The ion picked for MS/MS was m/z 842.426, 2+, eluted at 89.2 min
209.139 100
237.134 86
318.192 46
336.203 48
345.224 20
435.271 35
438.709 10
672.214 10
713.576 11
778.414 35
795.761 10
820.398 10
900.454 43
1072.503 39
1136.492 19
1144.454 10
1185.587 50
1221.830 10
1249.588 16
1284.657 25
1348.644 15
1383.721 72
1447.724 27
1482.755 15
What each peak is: y3 +VAR (345.22) | y11 (1136.49) | y12 +I (1249.59) | y13 +V (1348.64) | y14 +V (1447.72) | b2 +HV (237.13) | b3 +V (336.20) | b4 +V (435.27) | y9-CH4SO (900.45) | y11-CH4SO (1072.50) | y12-CH4SO (1185.59) | y13-CH4SO (1284.66) | y14-CH4SO (1383.72) | b3-H2O (318.19) | a2 (209.14)
Likeliest peptide: HVVVIGDGNVSM(ox)DVAR, 90%
Elemental formula: C70H118N22O24S
Bonds covered: 5 of 15
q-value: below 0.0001
From protein: Iron-sulfur cluster-binding protein, gltD family (CT0854, Q8KE38)
Location: 276-291
Organism: Chlorobaculum tepidum
Neutral mass: 1682.837 Da
Order taken from the database: H1-V2, G6-D13, V14-R16

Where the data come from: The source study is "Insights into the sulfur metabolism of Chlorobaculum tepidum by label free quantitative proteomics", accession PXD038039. organism=Chlorobaculum tepidum TLS. Lysis in S-TRAP buffer, TCEP/IAA, S-TRAP digestion, C18 desalting; nanoLC (C18, 45 min gradient for globules, 180 min for cells) on Orbitrap Fusion Lumos, DDA, HCD. Sample conditions: material: whole cell lysate; time: 20 hours post incubation. Digestion protease: trypsin. The method of fragmentation was HCD.